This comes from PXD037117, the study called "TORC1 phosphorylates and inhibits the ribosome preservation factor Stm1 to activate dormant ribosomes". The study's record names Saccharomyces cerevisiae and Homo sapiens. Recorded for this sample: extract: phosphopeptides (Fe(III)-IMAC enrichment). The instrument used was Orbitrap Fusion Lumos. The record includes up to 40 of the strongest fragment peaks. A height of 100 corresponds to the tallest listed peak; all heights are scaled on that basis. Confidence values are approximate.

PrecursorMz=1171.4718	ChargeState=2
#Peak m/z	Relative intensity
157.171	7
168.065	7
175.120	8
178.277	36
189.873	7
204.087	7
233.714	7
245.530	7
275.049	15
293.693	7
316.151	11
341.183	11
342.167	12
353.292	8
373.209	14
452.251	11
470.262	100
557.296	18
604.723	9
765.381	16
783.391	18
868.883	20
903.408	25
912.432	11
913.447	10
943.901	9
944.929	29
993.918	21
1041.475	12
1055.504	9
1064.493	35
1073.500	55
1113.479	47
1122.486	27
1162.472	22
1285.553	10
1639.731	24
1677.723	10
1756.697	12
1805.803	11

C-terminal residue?
That is lysine (K).

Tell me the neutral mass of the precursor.
2340.929 Da, from (m/z − 1.00728) × 2.

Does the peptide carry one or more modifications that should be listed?
Yes, this peptide carries phosphorylation on T3 and phosphorylation on S5.

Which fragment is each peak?
341.183 b3-H3PO4 | 373.209 y3 | 452.251 y4-H2O | 470.262 y4 | 557.296 y5 | 765.381 y7-H2O | 783.391 y7 | 903.408 y16-H3PO4++ | 912.432 y8 | 913.447 y8 iso1 | 993.918 y17-H3PO4++ | 1041.475 y9 | 1122.486 parent-H3PO4++ | 1162.472 parent-H2O++ | 1285.553 y11 | 1639.731 y14 | 1805.803 y16-H3PO4

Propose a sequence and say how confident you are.
#1 EKT(ph)PS(ph)PKEEDEEPESPPEK	near certain

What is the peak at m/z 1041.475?
m/z 1041.475, ion y9, the last 9 residues (EEPESPPEK), charge 1+.

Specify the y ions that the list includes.
y3, y4, y5, y7, y8, y9, y11 and y14.

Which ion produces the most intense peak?
Identity of m/z 470.262: y4 - the last 4 residues (PPEK), charge 1+.